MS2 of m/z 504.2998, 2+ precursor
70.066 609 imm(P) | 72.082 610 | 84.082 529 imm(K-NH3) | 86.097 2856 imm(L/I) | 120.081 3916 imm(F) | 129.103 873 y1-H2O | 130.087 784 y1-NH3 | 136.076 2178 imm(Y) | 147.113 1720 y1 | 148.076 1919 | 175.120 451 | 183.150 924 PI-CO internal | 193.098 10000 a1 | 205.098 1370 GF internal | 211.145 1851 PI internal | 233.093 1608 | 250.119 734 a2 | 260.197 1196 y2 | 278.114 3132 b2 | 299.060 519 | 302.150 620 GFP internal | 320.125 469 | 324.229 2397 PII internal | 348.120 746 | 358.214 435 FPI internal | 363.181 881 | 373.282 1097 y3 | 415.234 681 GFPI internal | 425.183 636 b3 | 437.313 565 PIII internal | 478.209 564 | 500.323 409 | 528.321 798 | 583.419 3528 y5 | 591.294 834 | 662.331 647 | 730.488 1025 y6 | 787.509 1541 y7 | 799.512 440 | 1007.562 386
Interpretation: [+57.0215]-YGFPIIIK (85%)
Molecular formula: C51H78N10O11 | Calculated mass: 1006.5852 Da | Error: -0.1 ppm | Matched intensity: 80% | Bond coverage: 6 of 7 | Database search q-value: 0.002 | Residues whose order the peaks leave open: P4-I5

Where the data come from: Sample: Sordaria macrospora. Sample details: material: mycelium; medium: Sordaria Westergaard's medium with 50 nM biotin and 40 mg/L arginine; time: 4 days growth; treatment: biotin boost 10 µM, 30 min; extract: biotin affinity purification (Strep-Tactin). The enzyme used for digestion was trypsin. Source instrument: Q Exactive HF. Fragments with a clear isotope pattern were recalculated as singly charged ions.